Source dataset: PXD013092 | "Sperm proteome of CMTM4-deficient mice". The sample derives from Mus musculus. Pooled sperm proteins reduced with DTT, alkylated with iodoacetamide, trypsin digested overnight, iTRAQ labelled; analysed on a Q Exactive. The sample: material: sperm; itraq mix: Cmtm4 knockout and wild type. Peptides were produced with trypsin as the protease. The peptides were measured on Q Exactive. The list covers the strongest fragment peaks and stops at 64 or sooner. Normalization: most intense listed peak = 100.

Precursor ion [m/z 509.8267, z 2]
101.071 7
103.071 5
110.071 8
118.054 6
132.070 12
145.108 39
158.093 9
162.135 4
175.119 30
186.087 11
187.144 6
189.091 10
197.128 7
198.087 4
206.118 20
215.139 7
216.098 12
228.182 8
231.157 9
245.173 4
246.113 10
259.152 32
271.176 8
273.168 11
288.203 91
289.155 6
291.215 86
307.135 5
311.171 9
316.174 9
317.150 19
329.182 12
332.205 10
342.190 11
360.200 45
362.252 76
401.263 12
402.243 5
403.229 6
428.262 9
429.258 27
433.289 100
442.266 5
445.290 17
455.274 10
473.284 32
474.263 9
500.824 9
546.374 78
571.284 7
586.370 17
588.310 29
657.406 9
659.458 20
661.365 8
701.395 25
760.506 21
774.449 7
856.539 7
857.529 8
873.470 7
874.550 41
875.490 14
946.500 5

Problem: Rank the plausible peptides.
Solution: [+144.1021]-NTIIAAK[+144.1021]
How sure: 95%

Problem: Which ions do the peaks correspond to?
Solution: cleaved tag (145.11), int. TI-CO (187.14), int. TI-H2O (197.13), int. TI (215.14), a1 (231.16), b1 (259.15), y1 (291.22), a2 (332.21), b2-H2O (342.19), b2 (360.20), y2 (362.25), y3 (433.29), a3 (445.29), b3-H2O (455.27), b3 (473.28), prec-H2O 2+ (500.82), y4 (546.37), b4 (586.37), b5 (657.41), y5 (659.46), y6 (760.51)

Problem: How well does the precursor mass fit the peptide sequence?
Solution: The calculated m/z comes out at 509.8286, for an error of -3.7 ppm.

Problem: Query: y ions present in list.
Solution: y1, y2, y3, y4, y5 and y6.